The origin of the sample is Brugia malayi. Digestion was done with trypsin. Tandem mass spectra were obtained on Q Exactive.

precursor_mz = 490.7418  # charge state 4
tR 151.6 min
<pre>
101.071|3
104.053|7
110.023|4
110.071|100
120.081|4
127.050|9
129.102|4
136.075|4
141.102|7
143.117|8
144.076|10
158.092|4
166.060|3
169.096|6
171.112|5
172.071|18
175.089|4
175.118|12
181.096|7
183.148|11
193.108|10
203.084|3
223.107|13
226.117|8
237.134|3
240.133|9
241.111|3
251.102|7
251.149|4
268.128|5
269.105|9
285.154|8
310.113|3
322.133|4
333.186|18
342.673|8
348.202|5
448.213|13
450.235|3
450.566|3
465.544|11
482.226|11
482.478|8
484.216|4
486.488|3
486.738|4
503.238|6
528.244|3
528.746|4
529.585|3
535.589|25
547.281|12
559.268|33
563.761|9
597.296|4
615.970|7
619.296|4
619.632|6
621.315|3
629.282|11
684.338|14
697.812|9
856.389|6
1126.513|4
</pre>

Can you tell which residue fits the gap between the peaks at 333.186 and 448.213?
For a gap of 115.027, the match is aspartate (D), with residue mass 115.027.

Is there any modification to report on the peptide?
None to report.

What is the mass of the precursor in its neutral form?
First m/z − 1.00728, then × 4: 1958.938 Da.

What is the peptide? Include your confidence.
NGLAPLHMAAQGDHVDSAR (0.99)

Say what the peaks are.
101.071 (imm. Q); 104.053 (imm. M); 110.071 (imm. H); 141.102 (int AP-28); 143.117 (int GL-28); 144.076 (a2); 158.092 (y1-17); 169.096 (int AP); 171.112 (int GL); 172.071 (b2); 175.089 (int MA-28); 175.118 (y1); 203.084 (int MA); 237.134 (int HV); 241.111 (int HM-28); 251.149 (int LH); 268.128 (b3-17); 269.105 (int HM); 285.154 (b3); 310.113 (int GDH); 333.186 (y3); 342.673 (y6(2+)); 348.202 (int PLH); 448.213 (y4); 465.544 (y13(3+)); 484.216 (y9-17(2+)); 486.488 (precursor-17(4+)); 486.738 (precursor-17(4+) iso1); 503.238 (y14(3+)); 528.244 (y10(2+)); 528.746 (y10(2+) iso1); 535.589 (y15(3+)); 547.281 (y5); 559.268 (y16(3+)); 563.761 (y11(2+)); 615.970 (y18(3+)); 621.315 (int PLHMAA); 629.282 (y12(2+)); 684.338 (y6); 697.812 (y13(2+)); 856.389 (y8); 1126.513 (y11)

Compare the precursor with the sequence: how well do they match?
The error is 0.0 ppm relative to the theoretical m/z of 490.7418.

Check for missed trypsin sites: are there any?
It has none.

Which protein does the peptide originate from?
BMA-UNC-44, isoform h (Bma-unc-44, A0A0J9XLP7), residues 364 to 382; the same sequence is also encoded elsewhere (other genes: 3).